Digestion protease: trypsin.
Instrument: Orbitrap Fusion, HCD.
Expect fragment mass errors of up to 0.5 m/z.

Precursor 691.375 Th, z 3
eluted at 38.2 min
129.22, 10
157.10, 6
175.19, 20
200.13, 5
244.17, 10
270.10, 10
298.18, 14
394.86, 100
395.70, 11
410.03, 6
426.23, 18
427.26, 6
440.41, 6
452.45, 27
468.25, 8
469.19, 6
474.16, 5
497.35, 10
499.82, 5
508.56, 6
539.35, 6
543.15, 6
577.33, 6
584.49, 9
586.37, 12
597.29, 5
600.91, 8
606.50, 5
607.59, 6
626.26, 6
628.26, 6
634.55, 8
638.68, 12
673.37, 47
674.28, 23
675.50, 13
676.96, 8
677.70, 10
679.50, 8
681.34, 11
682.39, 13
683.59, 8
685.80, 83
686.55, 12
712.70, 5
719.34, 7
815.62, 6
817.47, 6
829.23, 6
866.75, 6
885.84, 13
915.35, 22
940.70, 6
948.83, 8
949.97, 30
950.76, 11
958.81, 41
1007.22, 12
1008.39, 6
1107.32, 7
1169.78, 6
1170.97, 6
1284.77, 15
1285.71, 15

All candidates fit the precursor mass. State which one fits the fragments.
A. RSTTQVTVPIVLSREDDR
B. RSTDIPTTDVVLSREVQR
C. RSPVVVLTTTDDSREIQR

C: RSPVVVLTTTDDSREIQR. Counting the matched b and y ions gives 6 for A, 8 for B and 18 for C.

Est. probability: 0.99
Annotated peaks: y6^2+ at 394.86 | prec-18^3+ at 685.80 | y17^2+ at 958.81 | b17^2+ at 949.97 | y7^2+ at 452.45 | y16^2+ at 915.35 | y1 at 175.19 | b12 at 1284.77 | b12 M+1 at 1285.71 | b16^2+ at 885.84 | b6 at 638.68 | b13-18^2+ at 677.70 | a1 at 129.22 | b5^2+ at 270.10 | b2 at 244.17 | b11 at 1169.78 | y15^2+ at 866.75 | b4 at 440.41 | b11 M+1 at 1170.97 | b5 at 539.35 | y1-18 at 157.10 | b15^2+ at 829.23 | b17-18^2+ at 940.70